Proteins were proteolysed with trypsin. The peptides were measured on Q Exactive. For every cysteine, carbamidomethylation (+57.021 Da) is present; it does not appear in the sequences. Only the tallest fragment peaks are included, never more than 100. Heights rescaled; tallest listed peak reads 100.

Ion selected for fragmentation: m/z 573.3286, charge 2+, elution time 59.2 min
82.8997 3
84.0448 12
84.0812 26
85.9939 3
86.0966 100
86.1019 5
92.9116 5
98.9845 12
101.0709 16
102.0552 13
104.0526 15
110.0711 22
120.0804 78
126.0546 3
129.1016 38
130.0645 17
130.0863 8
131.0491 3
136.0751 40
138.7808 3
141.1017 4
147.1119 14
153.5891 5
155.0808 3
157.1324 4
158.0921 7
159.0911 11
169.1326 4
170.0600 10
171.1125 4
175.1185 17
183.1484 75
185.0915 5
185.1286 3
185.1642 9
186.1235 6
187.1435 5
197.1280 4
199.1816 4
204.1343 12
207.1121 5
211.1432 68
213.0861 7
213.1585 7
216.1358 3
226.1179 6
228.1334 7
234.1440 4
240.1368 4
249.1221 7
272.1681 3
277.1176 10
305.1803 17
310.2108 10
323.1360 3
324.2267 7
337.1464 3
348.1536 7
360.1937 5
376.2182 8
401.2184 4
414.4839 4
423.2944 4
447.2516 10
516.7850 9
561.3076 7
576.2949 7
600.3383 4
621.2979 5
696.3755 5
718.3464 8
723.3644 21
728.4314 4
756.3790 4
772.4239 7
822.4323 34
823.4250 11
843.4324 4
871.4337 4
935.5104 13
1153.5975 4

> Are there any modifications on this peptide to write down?
Nope.

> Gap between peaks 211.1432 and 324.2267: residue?
The separation is 113.0835, consistent with leucine or isoleucine (L/I) at residue mass 113.0841.

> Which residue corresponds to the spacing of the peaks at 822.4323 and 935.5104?
The distance between the peaks is 113.0781, which fits the residue mass of leucine or isoleucine (L/I), 113.0841.

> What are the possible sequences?
* LPIVFEAATGK - 0.99

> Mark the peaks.
ion	m/z
E-H2O immonium	84.0448
K-NH3 immonium	84.0812
L/I immonium	86.0966
E immonium	102.0552
F immonium	120.0804
y_1-H2O+	129.1016
y_1-NH3+	130.0863
y_1+	147.1119
a_2+	183.1484
internal-IV-CO	185.1642
y_2-H2O+	186.1235
y_2+	204.1343
b_2+	211.1432
internal-IV	213.1585
internal-FE-CO	249.1221
internal-FE	277.1176
y_3+	305.1803
internal-PIV	310.2108
b_3+	324.2267
internal-FEA	348.1536
y_4+	376.2182
b_4+	423.2944
y_5+	447.2516
y_10++	516.7850
y_6+	576.2949
y_7+	723.3644
y_8+	822.4323
y_9+	935.5104

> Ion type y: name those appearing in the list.
y1, y2, y3, y4, y5, y6, y7, y8, y9 and y10.

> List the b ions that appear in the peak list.
b2, b3 and b4.

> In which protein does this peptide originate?
Plastocyanin-like domain-containing protein (NITMOv2_4529, A0A0K2GIY6), residues 657 to 667.